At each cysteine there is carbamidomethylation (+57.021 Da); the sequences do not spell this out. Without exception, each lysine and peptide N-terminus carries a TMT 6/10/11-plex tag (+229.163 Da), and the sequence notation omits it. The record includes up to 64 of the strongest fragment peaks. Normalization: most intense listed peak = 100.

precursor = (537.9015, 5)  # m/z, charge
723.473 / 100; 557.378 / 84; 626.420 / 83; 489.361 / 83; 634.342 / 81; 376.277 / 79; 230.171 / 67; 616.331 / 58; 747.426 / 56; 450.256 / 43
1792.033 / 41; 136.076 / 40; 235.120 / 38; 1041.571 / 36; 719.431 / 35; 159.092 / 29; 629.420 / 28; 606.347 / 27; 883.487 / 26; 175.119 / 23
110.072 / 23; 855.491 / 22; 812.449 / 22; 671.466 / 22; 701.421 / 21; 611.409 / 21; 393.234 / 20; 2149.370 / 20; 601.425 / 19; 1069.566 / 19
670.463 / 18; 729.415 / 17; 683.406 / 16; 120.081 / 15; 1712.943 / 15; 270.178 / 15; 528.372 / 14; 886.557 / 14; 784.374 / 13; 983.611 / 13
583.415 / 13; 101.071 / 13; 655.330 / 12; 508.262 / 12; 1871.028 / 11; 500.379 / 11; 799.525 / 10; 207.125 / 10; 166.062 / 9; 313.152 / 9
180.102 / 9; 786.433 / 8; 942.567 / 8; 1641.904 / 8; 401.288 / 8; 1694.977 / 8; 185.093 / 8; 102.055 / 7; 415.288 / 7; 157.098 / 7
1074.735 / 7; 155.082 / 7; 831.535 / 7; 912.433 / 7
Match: YGPSLM(ox)PGGNKEAWPHIK (highly likely, 95%)
PTMs: oxidation on M6; Elemental formula: C115[13C]12H196N27[15N]3O31S; Theoretical neutral mass: 2684.4717 Da; Explained intensity: 63%; Backbone bonds with an ion: 10 of 17; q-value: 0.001; From protein: 6-phosphogluconate dehydrogenase, decarboxylating (PGD, P52209); Position in protein: 137-154; Protein's organism: Homo sapiens; Neutral mass: 2684.471 Da; Stretches of unproven order: P3-S4, G8-W14
Explained peaks:
- y4, 723.473
- y3, 626.420
- y2, 489.361
- b4, 634.342
- y1, 376.277
- cleaved tag, 230.171
- b4-18, 616.331
- b5, 747.426
- b2, 450.256
- y12, 1792.033
- imm(Y), 136.076
- internal PH, 235.120
- a5, 719.431
- imm(W), 159.092
- a4, 606.347
- imm(H), 110.072
- internal PGGNKE, 812.449
- b1, 393.234
- b5-18, 729.415
- internal PGGNK, 683.406
- b13-64, 1712.943
- internal PH-28, 207.125
- b12-64, 1641.904
- y11, 1694.977
- internal PS, 185.093
- imm(E), 102.055
- internal PS-28, 157.098
- internal GP, 155.082

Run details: Organism of origin: Homo sapiens. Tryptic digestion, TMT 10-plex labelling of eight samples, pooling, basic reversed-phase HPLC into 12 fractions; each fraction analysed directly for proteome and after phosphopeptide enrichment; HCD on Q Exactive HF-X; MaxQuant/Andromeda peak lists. Sample conditions: strain: iPSC line with NKX2-1 GFP and SFTPC tdTomato reporters; material: iPSC-derived alveolar epithelial type 2 cells; genotype: doxycycline-inducible KRAS G12D in AAVS1; extract: whole proteome; tmt mix: doxycycline vs vehicle. Protein digestion was performed with trypsin. Data acquired on Q Exactive HF-X. Where isotope peaks gave a fragment's charge, it was converted to its singly charged m/z.